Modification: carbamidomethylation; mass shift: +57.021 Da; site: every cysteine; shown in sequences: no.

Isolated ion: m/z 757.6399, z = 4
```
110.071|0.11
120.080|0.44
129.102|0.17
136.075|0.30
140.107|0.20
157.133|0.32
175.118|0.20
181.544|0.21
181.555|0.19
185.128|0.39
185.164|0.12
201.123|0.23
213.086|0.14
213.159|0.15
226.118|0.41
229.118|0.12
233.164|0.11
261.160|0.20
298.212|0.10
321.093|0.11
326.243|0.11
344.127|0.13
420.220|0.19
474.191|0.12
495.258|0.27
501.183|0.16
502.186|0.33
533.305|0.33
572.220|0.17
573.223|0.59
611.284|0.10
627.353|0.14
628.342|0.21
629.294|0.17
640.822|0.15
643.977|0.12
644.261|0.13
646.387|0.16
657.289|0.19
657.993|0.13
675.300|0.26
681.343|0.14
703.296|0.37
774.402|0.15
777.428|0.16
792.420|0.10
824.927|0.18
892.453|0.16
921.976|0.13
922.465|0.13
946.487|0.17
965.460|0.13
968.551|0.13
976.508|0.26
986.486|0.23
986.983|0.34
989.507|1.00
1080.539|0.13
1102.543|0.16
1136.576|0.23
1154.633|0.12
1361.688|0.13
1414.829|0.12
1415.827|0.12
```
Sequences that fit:
#1 GTLKGHN(+0.98)GWVTQIATTPQFPDMILSASR [0.85]
Modified residues: deamidation on N7
Calculated mass: 3026.5284 Da
Explained intensity: 33%
Backbone bonds with an ion: 10 of 27
Protein match: Small ribosomal subunit protein RACK1 (RACK1, P63244)
Position in protein: 9-36
Assignments:
  110.071 immonium H
  120.080 immonium F
  175.118 y_1
  344.127 internal-PDM
  420.220 y_4
  495.258 y_9++
  533.305 y_5
  640.822 b_12++
  646.387 y_6
  681.343 y_12++
  774.402 b_15-H2O++
  777.428 y_7
  824.927 b_16-H2O++
  892.453 y_8
  946.487 b_18++
  989.507 y_9
  1136.576 y_10
  1361.688 y_12

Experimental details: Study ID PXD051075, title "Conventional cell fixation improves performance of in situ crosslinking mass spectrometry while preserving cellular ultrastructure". Species in the dataset: Escherichia coli and Homo sapiens. Digestion was done with trypsin. Instrument: Orbitrap Eclipse (fragmentation by HCD).